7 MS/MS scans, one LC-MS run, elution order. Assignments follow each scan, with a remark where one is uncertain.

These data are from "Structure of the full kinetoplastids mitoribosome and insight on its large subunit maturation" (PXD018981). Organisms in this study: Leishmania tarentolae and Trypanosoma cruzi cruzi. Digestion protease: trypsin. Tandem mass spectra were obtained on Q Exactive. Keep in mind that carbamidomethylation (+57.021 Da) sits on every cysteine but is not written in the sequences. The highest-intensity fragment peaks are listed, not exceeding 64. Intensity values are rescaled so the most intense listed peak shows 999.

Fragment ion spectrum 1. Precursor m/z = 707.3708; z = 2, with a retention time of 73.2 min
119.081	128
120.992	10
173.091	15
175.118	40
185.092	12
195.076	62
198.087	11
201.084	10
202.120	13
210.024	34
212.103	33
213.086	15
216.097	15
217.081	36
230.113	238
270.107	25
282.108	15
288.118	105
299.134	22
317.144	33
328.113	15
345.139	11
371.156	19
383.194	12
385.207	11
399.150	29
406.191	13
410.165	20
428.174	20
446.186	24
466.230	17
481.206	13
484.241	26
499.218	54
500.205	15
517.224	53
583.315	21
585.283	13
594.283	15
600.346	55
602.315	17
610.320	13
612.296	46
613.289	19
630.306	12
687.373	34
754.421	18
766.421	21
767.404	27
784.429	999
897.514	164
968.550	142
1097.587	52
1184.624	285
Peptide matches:
1. TQSEALPSPSLQR | almost certain
Formula: C59H100N18O22
Monoisotopic mass: 1412.7260 Da
Mass error: +0.8 ppm
Backbone bonds with an ion: 8 of 12
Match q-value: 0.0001
Neutral mass: 1412.727 Da
Residues the ladder does not order: T1-Q2, P9-Q12
Peak labels:
119.081	128	?
120.992	10	?
173.091	15	internal EA-CO
175.118	40	y1
185.092	12	internal PS
195.076	62	?
198.087	11	internal QS-H2O
201.084	10	internal EA
202.120	13	a2
210.024	34	?
212.103	33	b2-H2O
213.086	15	b2-NH3
216.097	15	internal QS
217.081	36	internal SE
230.113	238	b2
270.107	25	internal SEA-H2O
282.108	15	?
288.118	105	internal SEA
299.134	22	b3-H2O
317.144	33	b3
328.113	15	?
345.139	11	internal QSE
371.156	19	?
383.194	12	?
385.207	11	internal SPSL
399.150	29	?
406.191	13	?
410.165	20	?
428.174	20	b4-H2O
446.186	24	b4
466.230	17	?
481.206	13	?
484.241	26	?
499.218	54	b5-H2O
500.205	15	?
517.224	53	b5
583.315	21	y5-NH3
585.283	13	?
594.283	15	?
600.346	55	y5
602.315	17	a6
610.320	13	internal PSPSLQ
612.296	46	b6-H2O
613.289	19	?
630.306	12	b6
687.373	34	y6
754.421	18	?
766.421	21	y7-H2O
767.404	27	y7-NH3
784.429	999	y7
897.514	164	y8
968.550	142	y9
1097.587	52	y10
1184.624	285	y11

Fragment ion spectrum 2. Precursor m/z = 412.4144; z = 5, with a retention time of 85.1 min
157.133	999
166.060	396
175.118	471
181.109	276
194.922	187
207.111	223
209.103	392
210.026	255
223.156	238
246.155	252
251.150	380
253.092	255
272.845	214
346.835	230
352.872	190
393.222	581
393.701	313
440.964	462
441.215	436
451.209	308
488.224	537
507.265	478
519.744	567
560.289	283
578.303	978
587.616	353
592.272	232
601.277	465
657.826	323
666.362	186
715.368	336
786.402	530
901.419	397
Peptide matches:
1. ALLHATHLYHDAHANFAR | almost certain
Formula: C93H136N30O24
Monoisotopic mass: 2057.0344 Da
Mass error: +0.6 ppm
Backbone bonds with an ion: 12 of 17
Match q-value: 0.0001
Neutral mass: 2057.036 Da
Residues the ladder does not order: A1-L3, H4-H7
Peak labels:
157.133	999	a2
166.060	396	?
175.118	471	y1
181.109	276	internal HA-CO
194.922	187	?
207.111	223	?
209.103	392	internal HA
210.026	255	?
223.156	238	internal LH-CO
246.155	252	y2
251.150	380	internal LH
253.092	255	internal HD
272.845	214	?
346.835	230	y9^3
352.872	190	?
393.222	581	y3
393.701	313	y7^2
440.964	462	?
441.215	436	?
451.209	308	y8^2
488.224	537	?
507.265	478	y4
519.744	567	y9^2
560.289	283	?
578.303	978	y5
587.616	353	y15^3
592.272	232	y10-H2O^2
601.277	465	y10^2
657.826	323	y11^2
666.362	186	?
715.368	336	y6
786.402	530	y7
901.419	397	y8

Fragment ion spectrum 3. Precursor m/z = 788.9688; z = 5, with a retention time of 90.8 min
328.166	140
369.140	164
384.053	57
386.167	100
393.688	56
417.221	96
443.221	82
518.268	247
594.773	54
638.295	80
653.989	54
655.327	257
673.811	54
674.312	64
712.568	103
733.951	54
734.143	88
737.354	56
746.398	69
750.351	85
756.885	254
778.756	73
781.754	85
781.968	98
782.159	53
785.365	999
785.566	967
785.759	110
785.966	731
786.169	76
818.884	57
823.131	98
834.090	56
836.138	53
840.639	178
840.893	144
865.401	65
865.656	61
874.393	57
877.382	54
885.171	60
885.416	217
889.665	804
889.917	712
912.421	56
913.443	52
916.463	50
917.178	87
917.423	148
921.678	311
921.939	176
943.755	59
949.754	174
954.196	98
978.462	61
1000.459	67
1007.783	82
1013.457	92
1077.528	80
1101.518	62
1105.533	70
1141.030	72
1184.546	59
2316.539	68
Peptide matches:
1. QEQPVAGREVPEENETRGVSWTDASSTDVMHTGNAR | highly likely
Formula: C161H254N52O62S
Monoisotopic mass: 3939.8042 Da
Mass error: +0.9 ppm
Backbone bonds with an ion: 14 of 35
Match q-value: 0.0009
Neutral mass: 3939.808 Da
Residues the ladder does not order: Q1-Q3, P4-V10, P11-E12, E13-E15, T16-D23, G33-R36
Peak labels:
328.166	140	y6^2
369.140	164	b3-NH3
384.053	57	?
386.167	100	b3
393.688	56	y7^2
417.221	96	y4
443.221	82	y8^2
518.268	247	y5
594.773	54	y11^2
638.295	80	y12^2
653.989	54	?
655.327	257	y6
673.811	54	y13^2
674.312	64	y13^2 13C
712.568	103	?
733.951	54	?
734.143	88	?
737.354	56	?
746.398	69	?
750.351	85	y21^3
756.885	254	?
778.756	73	?
781.754	85	?
781.968	98	?
782.159	53	?
785.365	999	precursor-H2O^5
785.566	967	precursor-NH3^5
785.759	110	?
785.966	731	?
786.169	76	?
818.884	57	?
823.131	98	?
834.090	56	?
836.138	53	?
840.639	178	?
840.893	144	?
865.401	65	?
865.656	61	?
874.393	57	y24^3
877.382	54	?
885.171	60	?
885.416	217	?
889.665	804	?
889.917	712	?
912.421	56	?
913.443	52	?
916.463	50	?
917.178	87	?
917.423	148	?
921.678	311	?
921.939	176	?
943.755	59	?
949.754	174	y26^3
954.196	98	?
978.462	61	b9-NH3
1000.459	67	y9
1007.783	82	?
1013.457	92	?
1077.528	80	b10-NH3
1101.518	62	y10
1105.533	70	?
1141.030	72	?
1184.546	59	?
2316.539	68	?

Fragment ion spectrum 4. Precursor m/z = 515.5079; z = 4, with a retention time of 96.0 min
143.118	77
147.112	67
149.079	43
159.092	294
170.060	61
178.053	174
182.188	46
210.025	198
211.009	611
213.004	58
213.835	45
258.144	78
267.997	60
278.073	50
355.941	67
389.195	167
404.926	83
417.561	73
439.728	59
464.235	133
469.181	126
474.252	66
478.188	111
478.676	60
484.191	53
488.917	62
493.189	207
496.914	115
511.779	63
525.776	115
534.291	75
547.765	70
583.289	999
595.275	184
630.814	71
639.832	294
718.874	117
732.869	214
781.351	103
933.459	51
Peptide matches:
1. ASEARREIHDLWMSTEK | highly likely
Formula: C87H139N27O29S
Monoisotopic mass: 2057.9953 Da
Mass error: +3.5 ppm
Backbone bonds with an ion: 6 of 16
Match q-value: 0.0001
Neutral mass: 2058.002 Da
Residues the ladder does not order: A1-H9, S14-E16
Peak labels:
143.118	77	?
147.112	67	y1
149.079	43	?
159.092	294	imm W
170.060	61	?
178.053	174	?
182.188	46	?
210.025	198	?
211.009	611	?
213.004	58	?
213.835	45	?
258.144	78	y2-H2O
267.997	60	?
278.073	50	?
355.941	67	?
389.195	167	b10^3
404.926	83	?
417.561	73	?
439.728	59	?
464.235	133	y4
469.181	126	?
474.252	66	?
478.188	111	?
478.676	60	?
484.191	53	?
488.917	62	b12^3
493.189	207	?
496.914	115	?
511.779	63	?
525.776	115	b9^2
534.291	75	?
547.765	70	?
583.289	999	b10^2
595.275	184	y5
630.814	71	?
639.832	294	b11^2
718.874	117	?
732.869	214	b12^2
781.351	103	y6
933.459	51	?

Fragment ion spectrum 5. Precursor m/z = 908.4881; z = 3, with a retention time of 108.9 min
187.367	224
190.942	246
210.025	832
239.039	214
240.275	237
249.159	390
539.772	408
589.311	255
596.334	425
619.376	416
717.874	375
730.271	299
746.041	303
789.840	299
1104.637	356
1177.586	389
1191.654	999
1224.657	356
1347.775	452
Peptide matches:
1. YLSEKETVQVAQGVSGTVLDKGSVTK | about even
Neutral mass: 2722.442 Da
Peak labels:
187.367	224	?
190.942	246	?
210.025	832	?
239.039	214	?
240.275	237	?
249.159	390	a2
539.772	408	b9^2
589.311	255	b10^2
596.334	425	y12^2
619.376	416	y6
717.874	375	?
730.271	299	?
746.041	303	?
789.840	299	?
1104.637	356	y11
1177.586	389	?
1191.654	999	y12
1224.657	356	?
1347.775	452	?

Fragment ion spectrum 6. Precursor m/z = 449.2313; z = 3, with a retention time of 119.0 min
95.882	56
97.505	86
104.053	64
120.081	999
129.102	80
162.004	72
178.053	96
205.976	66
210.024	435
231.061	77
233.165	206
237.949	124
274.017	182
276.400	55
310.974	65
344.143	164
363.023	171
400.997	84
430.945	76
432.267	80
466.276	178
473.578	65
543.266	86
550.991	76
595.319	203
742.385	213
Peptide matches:
1. FLDDLFEYRK | highly likely
Formula: C64H92N14O18
Monoisotopic mass: 1344.6714 Da
Mass error: +0.5 ppm
Backbone bonds with an ion: 4 of 9
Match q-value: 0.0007
Neutral mass: 1344.672 Da
Residues the ladder does not order: F1-L2, D3-L5, Y8-K10
Peak labels:
95.882	56	?
97.505	86	?
104.053	64	?
120.081	999	imm F
129.102	80	y1-H2O
162.004	72	?
178.053	96	?
205.976	66	?
210.024	435	?
231.061	77	internal DD
233.165	206	a2
237.949	124	?
274.017	182	?
276.400	55	?
310.974	65	?
344.143	164	internal LDD
363.023	171	?
400.997	84	?
430.945	76	?
432.267	80	?
466.276	178	y3
473.578	65	?
543.266	86	y8^2
550.991	76	?
595.319	203	y4
742.385	213	y5

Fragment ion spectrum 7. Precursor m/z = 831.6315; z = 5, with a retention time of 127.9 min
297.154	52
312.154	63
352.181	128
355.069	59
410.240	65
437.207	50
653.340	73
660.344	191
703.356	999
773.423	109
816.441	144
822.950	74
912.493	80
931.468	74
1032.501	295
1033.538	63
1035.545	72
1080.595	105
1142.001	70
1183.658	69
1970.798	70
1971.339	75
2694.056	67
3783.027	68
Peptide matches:
1. VQSIPKQMPAPDVATVAATSKLTPAVNENYTDIPVSNMR | about even
Neutral mass: 4153.121 Da
Peak labels:
297.154	52	b3-H2O
312.154	63	internal PDV
352.181	128	y6^2
355.069	59	?
410.240	65	b4-H2O
437.207	50	?
653.340	73	internal PKQMPA
660.344	191	?
703.356	999	y6
773.423	109	?
816.441	144	y7
822.950	74	b16-H2O^2
912.493	80	b8
931.468	74	y8
1032.501	295	?
1033.538	63	?
1035.545	72	?
1080.595	105	b10
1142.001	70	?
1183.658	69	?
1970.798	70	?
1971.339	75	?
2694.056	67	?
3783.027	68	?